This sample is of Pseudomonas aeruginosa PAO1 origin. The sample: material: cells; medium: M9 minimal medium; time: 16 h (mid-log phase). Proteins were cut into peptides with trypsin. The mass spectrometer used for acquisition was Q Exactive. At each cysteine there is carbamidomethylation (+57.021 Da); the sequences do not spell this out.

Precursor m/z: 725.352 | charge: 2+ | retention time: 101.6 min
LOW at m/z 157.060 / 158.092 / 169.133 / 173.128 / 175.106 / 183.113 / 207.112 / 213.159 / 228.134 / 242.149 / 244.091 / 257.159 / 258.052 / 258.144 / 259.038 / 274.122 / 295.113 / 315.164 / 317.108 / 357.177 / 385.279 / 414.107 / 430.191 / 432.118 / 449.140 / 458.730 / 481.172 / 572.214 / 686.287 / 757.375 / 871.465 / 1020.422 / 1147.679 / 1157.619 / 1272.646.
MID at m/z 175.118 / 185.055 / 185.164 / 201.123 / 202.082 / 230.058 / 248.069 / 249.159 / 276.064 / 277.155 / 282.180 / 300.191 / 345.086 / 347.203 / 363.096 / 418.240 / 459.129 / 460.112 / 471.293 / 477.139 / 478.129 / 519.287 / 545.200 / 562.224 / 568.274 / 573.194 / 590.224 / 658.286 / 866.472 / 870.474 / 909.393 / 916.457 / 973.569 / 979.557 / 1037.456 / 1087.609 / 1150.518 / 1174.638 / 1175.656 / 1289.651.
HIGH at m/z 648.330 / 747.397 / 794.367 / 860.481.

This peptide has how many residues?
The peptide is 13 residues long.

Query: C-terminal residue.
R = arginine.

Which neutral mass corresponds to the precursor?
That works out to 1448.689 Da: (m/z − 1.00728) × 2.

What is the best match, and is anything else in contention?
CDSNILVETATAR
ID confidence: 0.99

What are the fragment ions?
mz,ion
158.092,y(1)-NH3+
175.118,y(1)+
185.164,int. LV-CO
202.082,int. SN
213.159,int. LV
228.134,int. NI
248.069,a(2)+
258.052,b(2)-H2O+
276.064,b(2)+
315.164,int. SNI
317.108,int. DSN
345.086,b(3)-H2O+
347.203,y(3)+
363.096,b(3)+
418.240,y(4)+
430.191,int. DSNI
459.129,b(4)-H2O+
460.112,b(4)-NH3+
477.139,b(4)+
519.287,y(5)+
562.224,a(5)+
572.214,b(5)-H2O+
573.194,b(5)-NH3+
590.224,b(5)+
648.330,y(6)+
747.397,y(7)+
860.481,y(8)+
973.569,y(9)+
1087.609,y(10)+
1157.619,y(11)-NH3+
1174.638,y(11)+
1272.646,y(12)-NH3+

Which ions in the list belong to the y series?
y1, y3, y4, y5, y6, y7, y8, y9, y10 and y11.

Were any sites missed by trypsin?
None were missed.

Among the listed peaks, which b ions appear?
b2, b3, b4 and b5.

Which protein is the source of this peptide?
Glutamate synthase [NADPH] large chain (gltB, Q9HUD5), residues 644 to 656.